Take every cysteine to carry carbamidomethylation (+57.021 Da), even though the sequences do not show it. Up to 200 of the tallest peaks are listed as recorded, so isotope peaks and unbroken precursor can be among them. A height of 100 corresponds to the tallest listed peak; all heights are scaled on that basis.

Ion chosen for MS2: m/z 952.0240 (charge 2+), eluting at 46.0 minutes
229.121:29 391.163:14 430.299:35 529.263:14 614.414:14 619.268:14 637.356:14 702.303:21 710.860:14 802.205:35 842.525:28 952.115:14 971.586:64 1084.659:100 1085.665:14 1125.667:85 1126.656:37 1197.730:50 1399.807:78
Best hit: VEFQDSIIEDLALLGIK 99%
Modified residues: none; Chemical formula: C87H143N19O28; Theoretical neutral mass: 1902.0350 Da; Mass error: -0.8 ppm; Intensity explained: 63%; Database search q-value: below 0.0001; Measured neutral mass: 1902.033 Da
Ion assignments:
229.121 → b2
430.299 → y4
614.414 → y6
619.268 → b5
842.525 → y8
971.586 → y9
1084.659 → y10
1085.665 → y10 iso1
1197.730 → y11
1399.807 → y13

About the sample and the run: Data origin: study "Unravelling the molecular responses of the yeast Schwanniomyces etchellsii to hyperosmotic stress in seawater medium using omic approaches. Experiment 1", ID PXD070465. The sample: organism: Schwanniomyces etchellsii; strain: CECT 11406; material: yeast cells. Enzymatic digestion was performed using trypsin. MS used: TripleTOF 6600+.